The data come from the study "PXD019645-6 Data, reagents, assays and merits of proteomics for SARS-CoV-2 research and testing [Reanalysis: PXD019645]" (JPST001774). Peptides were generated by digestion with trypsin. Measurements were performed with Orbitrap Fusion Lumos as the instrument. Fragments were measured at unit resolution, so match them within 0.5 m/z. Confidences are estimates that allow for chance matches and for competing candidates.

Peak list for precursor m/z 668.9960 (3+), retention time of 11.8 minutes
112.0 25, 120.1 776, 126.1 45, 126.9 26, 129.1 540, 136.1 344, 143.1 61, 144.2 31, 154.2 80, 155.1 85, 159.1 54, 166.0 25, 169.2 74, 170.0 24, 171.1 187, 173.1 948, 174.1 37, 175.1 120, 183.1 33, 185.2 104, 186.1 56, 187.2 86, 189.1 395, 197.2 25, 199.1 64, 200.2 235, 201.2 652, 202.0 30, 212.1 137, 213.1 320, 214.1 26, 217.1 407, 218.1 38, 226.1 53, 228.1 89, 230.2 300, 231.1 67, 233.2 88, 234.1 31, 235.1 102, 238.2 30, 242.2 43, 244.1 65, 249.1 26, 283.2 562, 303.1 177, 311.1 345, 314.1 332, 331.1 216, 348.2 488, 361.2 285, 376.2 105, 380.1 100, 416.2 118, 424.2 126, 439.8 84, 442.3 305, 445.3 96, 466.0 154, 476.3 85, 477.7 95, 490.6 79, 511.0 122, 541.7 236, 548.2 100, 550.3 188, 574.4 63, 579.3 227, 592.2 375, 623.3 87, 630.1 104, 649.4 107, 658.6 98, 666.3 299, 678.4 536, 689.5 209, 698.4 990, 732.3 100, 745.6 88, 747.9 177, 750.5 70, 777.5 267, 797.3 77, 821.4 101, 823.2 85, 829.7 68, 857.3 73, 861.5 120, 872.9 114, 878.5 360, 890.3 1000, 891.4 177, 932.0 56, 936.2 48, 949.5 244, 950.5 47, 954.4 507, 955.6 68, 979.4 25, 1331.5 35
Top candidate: SIFYVPDTKPSM[+15.9949]FDVSR (almost certain)
Chemical formula: C91H137N21O28S
Mass error: -0.0 ppm
Explained intensity: 38%
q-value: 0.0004
Precursor neutral mass: 2003.966 Da
Order not fixed by the main ion series: S1-I2, P6-D7, S11-M12
What each peak is:
mz,ion
175.1,y1
361.2,y3
476.3,y4
623.3,y5
857.3,y7
954.4,y8
477.7,y8^2
541.7,y9^2
592.2,y10^2
698.4,y12^2
466.0,y12^3
747.9,y13^2
829.7,y14^2
201.2,b2
348.2,b3
823.2,b14^2
872.9,b15^2
244.1,y2-18
183.1,b2-18
173.1,a2
689.5,y12-18^2 or b6-18
120.1,immonium F
136.1,immonium Y